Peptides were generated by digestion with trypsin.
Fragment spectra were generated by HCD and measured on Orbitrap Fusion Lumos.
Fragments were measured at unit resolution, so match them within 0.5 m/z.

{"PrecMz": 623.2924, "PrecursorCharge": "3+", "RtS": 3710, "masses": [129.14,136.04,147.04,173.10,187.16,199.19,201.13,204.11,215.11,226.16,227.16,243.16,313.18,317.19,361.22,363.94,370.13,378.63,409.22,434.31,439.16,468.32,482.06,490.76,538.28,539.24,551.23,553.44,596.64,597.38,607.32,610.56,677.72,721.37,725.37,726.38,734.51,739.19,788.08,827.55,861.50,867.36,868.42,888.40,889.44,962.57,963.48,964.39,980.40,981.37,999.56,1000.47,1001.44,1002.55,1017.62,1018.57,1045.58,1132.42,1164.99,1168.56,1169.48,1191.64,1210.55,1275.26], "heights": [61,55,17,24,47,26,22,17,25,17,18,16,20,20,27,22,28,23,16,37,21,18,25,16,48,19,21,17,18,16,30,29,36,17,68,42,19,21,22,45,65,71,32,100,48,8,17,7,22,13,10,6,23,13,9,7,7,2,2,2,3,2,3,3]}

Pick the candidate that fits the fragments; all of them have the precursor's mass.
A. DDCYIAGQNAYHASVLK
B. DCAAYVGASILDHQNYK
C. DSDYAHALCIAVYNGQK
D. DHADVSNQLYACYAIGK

Option: D; peptide: DHADVSNQLYACYAIGK. Matched b and y ions by option: 7 for A, 3 for B, 2 for C and 18 for D.

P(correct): 99%
Assigned peaks: {"888.40": "y_8", "867.36": "b_8", "725.37": "y_7", "861.50": "b_16^2", "129.14": "y_1-H2O", "136.04": "imm. Y", "538.28": "b_5", "889.44": "y_8 iso1", "187.16": "y_2-NH3", "434.31": "b_8^2", "868.42": "b_8 iso1", "370.13": "b_7^2", "1001.44": "y_9", "980.40": "b_9", "739.19": "b_7", "439.16": "b_4", "551.23": "y_5", "313.18": "b_6^2", "317.19": "y_3", "539.24": "b_5 iso1", "147.04": "y_1", "204.11": "y_2", "721.37": "b_7-H2O", "490.76": "b_9^2", "981.37": "b_9 iso1", "1002.55": "y_9 iso1"}